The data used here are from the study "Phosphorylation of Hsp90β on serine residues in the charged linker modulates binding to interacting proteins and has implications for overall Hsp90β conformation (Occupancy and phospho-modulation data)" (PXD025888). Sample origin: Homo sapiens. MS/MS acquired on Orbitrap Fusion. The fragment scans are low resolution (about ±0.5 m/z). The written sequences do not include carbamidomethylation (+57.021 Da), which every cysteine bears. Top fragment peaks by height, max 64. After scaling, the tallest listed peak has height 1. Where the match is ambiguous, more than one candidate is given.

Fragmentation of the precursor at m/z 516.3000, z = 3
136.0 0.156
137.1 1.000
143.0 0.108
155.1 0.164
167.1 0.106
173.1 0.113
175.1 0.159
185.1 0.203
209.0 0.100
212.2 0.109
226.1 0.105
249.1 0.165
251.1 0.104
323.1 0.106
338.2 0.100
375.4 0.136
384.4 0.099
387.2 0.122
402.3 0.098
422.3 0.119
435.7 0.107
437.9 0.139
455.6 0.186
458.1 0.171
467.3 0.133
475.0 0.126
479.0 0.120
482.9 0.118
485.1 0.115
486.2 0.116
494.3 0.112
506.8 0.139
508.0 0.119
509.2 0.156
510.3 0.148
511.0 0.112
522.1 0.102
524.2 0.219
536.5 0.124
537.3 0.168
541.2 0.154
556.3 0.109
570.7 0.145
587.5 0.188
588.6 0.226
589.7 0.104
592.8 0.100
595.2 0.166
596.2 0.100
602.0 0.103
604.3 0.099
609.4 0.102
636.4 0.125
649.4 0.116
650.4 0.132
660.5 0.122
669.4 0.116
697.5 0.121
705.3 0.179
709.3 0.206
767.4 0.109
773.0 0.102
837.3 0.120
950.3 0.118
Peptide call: K(+8)VK(+8)PQLQNAHAMR(+10) - 0.99
Mods: a heavy SILAC label on K1, a heavy SILAC label on K3 and a heavy SILAC label on R13 | Error: +0.6 ppm | Explained intensity: 16% | Bond coverage: 8 of 12 | Protein: Pogo transposable element with KRAB domain (POGK, Q9P215) | Organism: Homo sapiens | Residues whose order the peaks leave open: K1-K3, P4-Q5, A11-M12
Fragment matches:
136.0 0.156 <n/a>
137.1 1.000 <n/a>
143.0 0.108 <n/a>
155.1 0.164 <n/a>
167.1 0.106 <y1-H2O>
173.1 0.113 <n/a>
175.1 0.159 <n/a>
185.1 0.203 <y1>
209.0 0.100 <n/a>
212.2 0.109 <n/a>
226.1 0.105 <n/a>
249.1 0.165 <n/a>
251.1 0.104 <n/a>
323.1 0.106 <n/a>
338.2 0.100 <n/a>
375.4 0.136 <n/a>
384.4 0.099 <n/a>
387.2 0.122 <y3>
402.3 0.098 <n/a>
422.3 0.119 <n/a>
435.7 0.107 <n/a>
437.9 0.139 <n/a>
455.6 0.186 <n/a>
458.1 0.171 <n/a>
467.3 0.133 <n/a>
475.0 0.126 <n/a>
479.0 0.120 <n/a>
482.9 0.118 <n/a>
485.1 0.115 <n/a>
486.2 0.116 <n/a>
494.3 0.112 <n/a>
506.8 0.139 <n/a>
508.0 0.119 <n/a>
509.2 0.156 <n/a>
510.3 0.148 <n/a>
511.0 0.112 <n/a>
522.1 0.102 <n/a>
524.2 0.219 <y4>
536.5 0.124 <n/a>
537.3 0.168 <n/a>
541.2 0.154 <n/a>
556.3 0.109 <n/a>
570.7 0.145 <n/a>
587.5 0.188 <n/a>
588.6 0.226 <y10++>
589.7 0.104 <n/a>
592.8 0.100 <n/a>
595.2 0.166 <y5>
596.2 0.100 <n/a>
602.0 0.103 <n/a>
604.3 0.099 <n/a>
609.4 0.102 <n/a>
636.4 0.125 <n/a>
649.4 0.116 <n/a>
650.4 0.132 <n/a>
660.5 0.122 <n/a>
669.4 0.116 <n/a>
697.5 0.121 <n/a>
705.3 0.179 <n/a>
709.3 0.206 <y6>
767.4 0.109 <n/a>
773.0 0.102 <n/a>
837.3 0.120 <y7>
950.3 0.118 <y8>